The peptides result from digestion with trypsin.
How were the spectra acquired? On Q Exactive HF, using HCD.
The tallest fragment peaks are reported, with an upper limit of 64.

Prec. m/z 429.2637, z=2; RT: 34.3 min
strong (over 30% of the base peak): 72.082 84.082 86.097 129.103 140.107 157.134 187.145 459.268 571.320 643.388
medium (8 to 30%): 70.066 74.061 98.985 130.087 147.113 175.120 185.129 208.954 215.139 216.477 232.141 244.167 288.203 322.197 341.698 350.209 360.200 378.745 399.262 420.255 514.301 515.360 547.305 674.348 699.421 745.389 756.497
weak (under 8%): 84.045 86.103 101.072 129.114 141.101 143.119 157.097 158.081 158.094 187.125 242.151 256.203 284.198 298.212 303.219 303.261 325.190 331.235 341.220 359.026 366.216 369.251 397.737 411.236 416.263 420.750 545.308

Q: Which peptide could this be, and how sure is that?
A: TLK(prop)VQGR
Reliability: 90%

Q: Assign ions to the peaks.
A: 187.15 a(2) | 643.39 y(5) | 72.08 V immonium | 86.10 L/I immonium | 459.27 y(4) | 360.20 y(3) | 175.12 y(1) | 74.06 a(1) | 399.26 b(3) | 232.14 y(2) | 215.14 b(2) | 378.75 y(6)^2 | 322.20 y(5)^2 | 420.26 prec-H2O^2 | 256.20 internal K(prop)V-CO | 420.75 prec-NH3^2 | 101.07 Q immonium | 298.21 internal LK(prop) | 84.05 Q-NH3 immonium | 284.20 internal K(prop)V | 129.11 R immonium | 158.09 y(1)-NH3